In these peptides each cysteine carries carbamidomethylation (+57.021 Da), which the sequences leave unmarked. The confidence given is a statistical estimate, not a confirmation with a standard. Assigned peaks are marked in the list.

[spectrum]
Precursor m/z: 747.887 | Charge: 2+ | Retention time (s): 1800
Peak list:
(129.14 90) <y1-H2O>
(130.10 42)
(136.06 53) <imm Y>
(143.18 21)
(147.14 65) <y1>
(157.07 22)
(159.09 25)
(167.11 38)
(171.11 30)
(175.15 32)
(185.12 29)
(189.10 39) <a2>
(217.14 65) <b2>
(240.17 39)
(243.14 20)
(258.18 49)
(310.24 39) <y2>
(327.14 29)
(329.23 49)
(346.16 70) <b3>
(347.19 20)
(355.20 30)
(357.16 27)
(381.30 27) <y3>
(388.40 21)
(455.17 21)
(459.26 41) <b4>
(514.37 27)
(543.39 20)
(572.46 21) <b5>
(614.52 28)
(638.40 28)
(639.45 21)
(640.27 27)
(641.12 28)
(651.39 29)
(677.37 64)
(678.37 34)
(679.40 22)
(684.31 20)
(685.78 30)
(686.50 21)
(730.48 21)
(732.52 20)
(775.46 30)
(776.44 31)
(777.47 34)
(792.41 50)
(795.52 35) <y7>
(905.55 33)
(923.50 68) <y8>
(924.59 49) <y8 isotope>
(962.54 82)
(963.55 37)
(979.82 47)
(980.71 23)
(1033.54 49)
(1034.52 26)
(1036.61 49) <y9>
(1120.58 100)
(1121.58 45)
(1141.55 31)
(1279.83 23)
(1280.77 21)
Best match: SEELLKEEGVAYK
Confidence: 99%
Lower-ranked matches: nothing close
Modified residues: none | Elemental formula: C66H107N15O24 | Matched intensity: 30% | Bonds covered: 8 of 12 | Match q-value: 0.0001 | Protein: Dihydrolipoyl dehydrogenase (A0A913XU62) | Precursor neutral mass: 1493.759 Da

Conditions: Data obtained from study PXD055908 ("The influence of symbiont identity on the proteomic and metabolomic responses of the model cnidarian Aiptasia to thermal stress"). organism=Exaiptasia diaphana. The enzyme used for digestion was trypsin. MS/MS on Orbitrap Fusion Lumos, fragmentation by HCD. The fragment scans are low resolution (about ±0.5 m/z).